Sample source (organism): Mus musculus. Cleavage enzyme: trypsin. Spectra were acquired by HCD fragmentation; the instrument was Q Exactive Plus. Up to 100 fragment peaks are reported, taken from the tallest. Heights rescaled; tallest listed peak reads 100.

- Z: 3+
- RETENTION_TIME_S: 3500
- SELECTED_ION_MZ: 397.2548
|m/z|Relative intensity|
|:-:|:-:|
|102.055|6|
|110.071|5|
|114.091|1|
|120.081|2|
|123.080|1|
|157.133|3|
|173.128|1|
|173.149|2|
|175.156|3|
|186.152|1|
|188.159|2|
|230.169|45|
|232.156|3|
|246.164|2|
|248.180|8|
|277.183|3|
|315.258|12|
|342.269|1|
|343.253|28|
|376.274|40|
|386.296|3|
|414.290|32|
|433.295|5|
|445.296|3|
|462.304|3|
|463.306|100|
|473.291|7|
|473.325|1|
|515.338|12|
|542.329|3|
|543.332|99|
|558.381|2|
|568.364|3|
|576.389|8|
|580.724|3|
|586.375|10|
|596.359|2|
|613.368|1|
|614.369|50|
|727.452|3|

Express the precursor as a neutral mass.
Computed: 1188.743 Da. Method: (m/z − 1.00728) × 3.

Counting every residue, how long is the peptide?
The peptide has 7 residues.

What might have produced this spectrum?
* [TMT6plex]-IAEALSK[TMT6plex] [almost certain]

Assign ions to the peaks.
imm. E (102.055) | cleaved tag (230.169) | y2(2+) (232.156) | a1 (315.258) | b1 (343.253) | y1 (376.274) | a2 (386.296) | b2 (414.290) | y2-18 (445.296) | y2 (463.306) | a3 (515.338) | b3 (543.332) | y3-18 (558.381) | y3 (576.389) | a4 (586.375) | b4-18 (596.359) | b4 (614.369) | b5 (727.452)

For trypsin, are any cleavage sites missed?
No site was missed.